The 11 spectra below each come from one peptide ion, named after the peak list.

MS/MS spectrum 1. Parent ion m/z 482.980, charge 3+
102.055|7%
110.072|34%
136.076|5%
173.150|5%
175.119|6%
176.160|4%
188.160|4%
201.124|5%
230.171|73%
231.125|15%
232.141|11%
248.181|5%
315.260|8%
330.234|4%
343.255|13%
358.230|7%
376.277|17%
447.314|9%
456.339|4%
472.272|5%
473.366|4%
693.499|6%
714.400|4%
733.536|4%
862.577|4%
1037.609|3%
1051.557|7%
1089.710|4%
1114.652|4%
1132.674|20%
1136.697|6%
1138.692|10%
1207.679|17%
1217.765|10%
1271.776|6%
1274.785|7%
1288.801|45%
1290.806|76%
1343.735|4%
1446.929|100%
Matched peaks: E immonium (102.06) | cleaved tag (230.17) | y1 (376.28) | b3 (472.27) | b5 (714.40) | y2 (733.54) | y3 (862.58) | precursor (1446.93)
Shortlist:
1. (tmt)-GNALEK(tmt)K(tmt) - highly likely, 85%
2. another sequence or form - less likely, 15%
Protein match: Focal adhesion kinase 1 (PTK2, Q05397)
Species: Homo sapiens

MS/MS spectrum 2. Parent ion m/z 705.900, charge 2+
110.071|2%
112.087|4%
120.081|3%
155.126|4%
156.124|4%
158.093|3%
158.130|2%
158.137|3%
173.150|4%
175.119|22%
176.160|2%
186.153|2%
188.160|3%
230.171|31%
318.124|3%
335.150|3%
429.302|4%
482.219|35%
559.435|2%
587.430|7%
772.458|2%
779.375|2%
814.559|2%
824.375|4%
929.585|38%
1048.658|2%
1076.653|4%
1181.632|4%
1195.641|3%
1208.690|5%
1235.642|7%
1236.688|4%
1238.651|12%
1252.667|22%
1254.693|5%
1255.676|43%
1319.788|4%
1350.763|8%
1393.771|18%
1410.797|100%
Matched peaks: R-NH3 immonium (112.09) | F immonium (120.08) | y1-NH3 (158.09) | y1 (175.12) | cleaved tag (230.17) | y2-NH3 (318.12) | y2 (335.15) | y3 (482.22) | a1 (559.44) | b1 (587.43) | b3 (814.56) | y6 (824.38) | b4 (929.59) | a5 (1048.66) | b5 (1076.65) | a6 (1208.69) | b6 (1236.69) | precursor (1410.80)
Shortlist:
1. (tmt)-K(tmt)INDFC(cam)R - almost certain, 98%
Protein match: Ubiquitin-like modifier-activating enzyme 6 (UBA6, A0AVT1)
Species: Homo sapiens

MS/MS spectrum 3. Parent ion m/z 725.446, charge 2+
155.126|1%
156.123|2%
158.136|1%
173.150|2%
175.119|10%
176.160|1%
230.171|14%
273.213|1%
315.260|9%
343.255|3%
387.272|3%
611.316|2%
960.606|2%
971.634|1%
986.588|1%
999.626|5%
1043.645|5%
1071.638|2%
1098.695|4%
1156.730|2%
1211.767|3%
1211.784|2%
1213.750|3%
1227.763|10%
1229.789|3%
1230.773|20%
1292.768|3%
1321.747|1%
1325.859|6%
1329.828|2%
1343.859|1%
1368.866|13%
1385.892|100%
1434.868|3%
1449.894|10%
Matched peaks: y1 (175.12) | cleaved tag (230.17) | a1 (315.26) | b1 (343.26) | y3 (387.27) | y6 (960.61) | b5-CH4SO (999.63) | y7-CH4SO (1043.65) | b6-CH4SO (1098.70) | b7-CH4SO (1211.78) | precursor (1449.89)
Shortlist:
1. (tmt)-IM(ox)K(tmt)SEVLR - highly likely, 90%
Protein match: 26S proteasome regulatory subunit 6A (PSMC3, P17980)
Species: Homo sapiens

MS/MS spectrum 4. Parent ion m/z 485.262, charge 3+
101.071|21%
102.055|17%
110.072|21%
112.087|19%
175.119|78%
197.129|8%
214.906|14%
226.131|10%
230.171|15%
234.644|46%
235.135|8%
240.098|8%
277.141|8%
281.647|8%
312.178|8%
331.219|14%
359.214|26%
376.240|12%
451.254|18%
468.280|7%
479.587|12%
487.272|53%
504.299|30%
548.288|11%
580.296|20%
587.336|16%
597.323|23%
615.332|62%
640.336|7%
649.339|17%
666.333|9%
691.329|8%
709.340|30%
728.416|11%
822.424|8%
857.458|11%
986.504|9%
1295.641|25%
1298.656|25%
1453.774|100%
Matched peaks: Q immonium (101.07) | E immonium (102.06) | H immonium (110.07) | R-NH3 immonium (112.09) | y1 (175.12) | y3-NH3++ (226.13) | cleaved tag (230.17) | y3++ (234.64) | y2 (331.22) | b1 (359.21) | y3-NH3 (451.25) | y3 (468.28) | precursor-NH3+++ (479.59) | b2 (487.27) | y8++ (548.29) | y4-NH3 (580.30) | a3 (587.34) | y4 (597.32) | b3 (615.33) | b8++ (640.34) | y5-NH3 (709.34) | b4 (728.42) | y6-NH3 (822.42) | b5 (857.46) | b6 (986.50) | precursor (1453.77)
Shortlist:
1. (tmt)-EQQIEEHRR - almost certain, 99%
Protein match: Drebrin (DBN1, Q16643)
Species: Homo sapiens

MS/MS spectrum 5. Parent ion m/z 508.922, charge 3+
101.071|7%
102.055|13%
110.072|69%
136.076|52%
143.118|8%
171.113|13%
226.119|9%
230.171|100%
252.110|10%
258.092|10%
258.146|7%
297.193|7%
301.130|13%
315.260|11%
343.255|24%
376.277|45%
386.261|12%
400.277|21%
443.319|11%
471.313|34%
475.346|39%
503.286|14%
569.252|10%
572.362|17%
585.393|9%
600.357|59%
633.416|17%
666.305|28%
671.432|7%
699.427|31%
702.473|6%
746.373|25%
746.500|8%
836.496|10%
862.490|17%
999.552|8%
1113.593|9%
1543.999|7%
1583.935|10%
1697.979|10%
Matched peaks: Q immonium (101.07) | cleaved tag (230.17) | a1 (315.26) | b1 (343.26) | b2 (503.29) | y4 (569.25) | y5 (666.31) | b4 (746.37)
Shortlist:
1. (tmt)-LC(cam)QDLPC(cam)FSR - highly likely, 90%
Protein match: Histone acetyltransferase type B catalytic subunit (HAT1, O14929)
Species: Homo sapiens

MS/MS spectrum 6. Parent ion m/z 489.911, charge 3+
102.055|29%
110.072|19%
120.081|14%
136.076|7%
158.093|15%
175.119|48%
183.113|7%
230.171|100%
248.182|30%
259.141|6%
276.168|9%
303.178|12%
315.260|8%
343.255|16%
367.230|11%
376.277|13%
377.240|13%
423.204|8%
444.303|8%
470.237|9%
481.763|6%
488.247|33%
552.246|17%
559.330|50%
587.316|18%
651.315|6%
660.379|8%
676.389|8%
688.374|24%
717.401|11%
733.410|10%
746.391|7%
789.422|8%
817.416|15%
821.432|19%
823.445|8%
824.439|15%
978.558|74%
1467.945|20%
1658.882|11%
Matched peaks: E immonium (102.06) | y1-NH3 (158.09) | y1 (175.12) | cleaved tag (230.17) | y2-NH3 (259.14) | y2 (276.17) | a1 (315.26) | b1 (343.26) | y3 (423.20) | b2 (444.30) | y4-CH4SO (488.25) | y4 (552.25) | b3 (559.33) | y5-CH4SO (587.32) | y5 (651.32) | a4 (660.38) | b4 (688.37) | a5 (789.42) | b5 (817.42)
Shortlist:
1. (tmt)-LTDEEVEM(ox)TR - almost certain, 99%
Protein match: Mitochondrial-processing peptidase subunit alpha (PMPCA, Q10713)
Species: Homo sapiens

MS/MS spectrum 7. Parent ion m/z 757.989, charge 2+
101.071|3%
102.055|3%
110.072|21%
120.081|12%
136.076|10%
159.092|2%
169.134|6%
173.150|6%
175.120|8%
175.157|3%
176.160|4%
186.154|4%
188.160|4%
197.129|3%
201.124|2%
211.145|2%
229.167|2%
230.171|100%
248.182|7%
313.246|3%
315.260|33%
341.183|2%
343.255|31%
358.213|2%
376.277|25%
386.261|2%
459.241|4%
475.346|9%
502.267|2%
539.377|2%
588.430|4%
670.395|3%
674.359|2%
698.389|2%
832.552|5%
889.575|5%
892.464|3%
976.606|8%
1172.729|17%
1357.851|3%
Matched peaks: F immonium (120.08) | internal-PV-CO (169.13) | internal-PV (197.13) | cleaved tag (230.17) | a1 (315.26) | internal-PVSG (341.18) | b1 (343.26) | internal-PFL (358.21) | y1 (376.28) | y2 (475.35) | b3 (539.38) | y3 (588.43) | y5 (832.55) | y6 (889.58) | y7 (976.61) | y9 (1172.73)
Shortlist:
1. (tmt)-IPVSGPFLVK(tmt) - almost certain, 99%
Protein match: Insulin-like growth factor 2 mRNA-binding protein 3 (IGF2BP3, O00425)
Species: Homo sapiens

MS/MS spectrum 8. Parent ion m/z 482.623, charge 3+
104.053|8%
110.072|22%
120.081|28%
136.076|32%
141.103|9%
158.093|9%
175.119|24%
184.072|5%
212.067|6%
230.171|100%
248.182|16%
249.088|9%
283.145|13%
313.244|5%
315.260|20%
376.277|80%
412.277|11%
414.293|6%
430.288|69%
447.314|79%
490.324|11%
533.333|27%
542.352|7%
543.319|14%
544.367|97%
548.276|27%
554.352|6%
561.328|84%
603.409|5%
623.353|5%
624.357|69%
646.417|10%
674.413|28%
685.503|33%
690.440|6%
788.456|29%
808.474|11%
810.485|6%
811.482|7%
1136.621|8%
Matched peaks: M immonium (104.05) | cleaved tag (230.17) | a1 (315.26) | y1 (376.28) | b2-H2O (412.28) | b2 (430.29) | y2 (447.31) | a3 (533.33) | b3-H2O (543.32) | y3 (544.37) | b3 (561.33) | a4 (646.42) | b4 (674.41) | b5 (788.46)
Shortlist:
1. (tmt)-ISMINNPAK(tmt) - almost certain, 99%
Protein match: UDP-glucose:glycoprotein glucosyltransferase 1 (UGGT1, Q9NYU2)
Species: Homo sapiens

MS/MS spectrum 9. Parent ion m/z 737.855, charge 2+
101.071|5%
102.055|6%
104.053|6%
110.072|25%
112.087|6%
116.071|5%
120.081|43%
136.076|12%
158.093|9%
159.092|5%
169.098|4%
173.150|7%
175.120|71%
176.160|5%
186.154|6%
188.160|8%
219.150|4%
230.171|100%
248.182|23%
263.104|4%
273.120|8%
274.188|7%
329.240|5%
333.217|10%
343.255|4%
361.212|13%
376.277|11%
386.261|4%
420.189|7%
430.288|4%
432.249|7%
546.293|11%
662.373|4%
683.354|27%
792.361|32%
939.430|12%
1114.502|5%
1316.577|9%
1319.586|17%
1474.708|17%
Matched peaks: M immonium (104.05) | R-NH3 immonium (112.09) | F immonium (120.08) | y1-NH3 (158.09) | y1 (175.12) | cleaved tag (230.17) | internal-DF (263.10) | y2-NH3 (273.12) | a1 (333.22) | b1 (361.21) | y3-NH3 (420.19) | b2 (432.25) | b3 (546.29) | y5 (683.35) | b5 (792.36) | b6 (939.43) | y9 (1114.50) | precursor (1474.71)
Shortlist:
1. (tmt)-MANMDFVFDR - almost certain, 99%
Protein match: Cap-specific mRNA (nucleoside-2'-O-)-methyltransferase 1 (CMTR1, Q8N1G2)
Species: Homo sapiens

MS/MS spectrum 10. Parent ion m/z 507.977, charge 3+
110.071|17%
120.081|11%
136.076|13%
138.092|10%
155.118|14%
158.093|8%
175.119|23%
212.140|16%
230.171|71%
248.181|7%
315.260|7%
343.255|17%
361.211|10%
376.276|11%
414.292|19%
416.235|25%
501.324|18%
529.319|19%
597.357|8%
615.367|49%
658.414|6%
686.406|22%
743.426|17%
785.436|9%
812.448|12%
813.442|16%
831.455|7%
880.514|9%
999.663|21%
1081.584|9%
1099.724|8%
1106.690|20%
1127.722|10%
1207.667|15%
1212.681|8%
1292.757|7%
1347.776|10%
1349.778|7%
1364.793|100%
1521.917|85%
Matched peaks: Y immonium (136.08) | y1-NH3 (158.09) | y1 (175.12) | cleaved tag (230.17) | b2 (416.24) | a3 (501.32) | b3 (529.32) | y5 (880.51) | b5 (999.66) | a6 (1099.72) | y7 (1106.69) | b6 (1127.72) | precursor (1521.92)
Shortlist:
1. (tmt)-ADLIK(tmt)QYGR - almost certain, 99%
Protein match: Inactive hydroxysteroid dehydrogenase-like protein 1 (HSDL1, Q3SXM5)
Species: Homo sapiens

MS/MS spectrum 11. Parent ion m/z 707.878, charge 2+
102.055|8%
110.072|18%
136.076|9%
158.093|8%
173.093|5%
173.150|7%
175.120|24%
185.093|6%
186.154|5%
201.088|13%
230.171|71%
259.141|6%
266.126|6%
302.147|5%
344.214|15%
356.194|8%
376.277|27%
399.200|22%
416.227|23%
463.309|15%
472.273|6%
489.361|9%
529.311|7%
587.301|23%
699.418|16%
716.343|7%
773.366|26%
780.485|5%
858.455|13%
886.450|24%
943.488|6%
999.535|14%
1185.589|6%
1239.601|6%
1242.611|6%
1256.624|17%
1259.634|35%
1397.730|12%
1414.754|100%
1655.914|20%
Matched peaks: E immonium (102.06) | y1-NH3 (158.09) | y1 (175.12) | cleaved tag (230.17) | y3-NH3 (302.15) | b1 (344.21) | y4-NH3 (399.20) | y4 (416.23) | b2 (472.27) | y5 (529.31) | b3 (587.30) | y7 (699.42) | b4 (716.34) | b5 (773.37) | a6 (858.46) | b6 (886.45) | y9 (943.49) | b7 (999.54) | precursor (1414.75)
Shortlist:
1. (tmt)-NQDEGILPSGR - almost certain, 99%
Protein match: Cytokine receptor-like factor 1 (CRLF1, O75462)
Species: Homo sapiens

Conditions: Biological source: Homo sapiens. The peptides result from digestion with trypsin. The data come from Q Exactive HF-X. These are deconvoluted peaks, so an ion of higher charge, the precursor included, can appear at its 1+ m/z.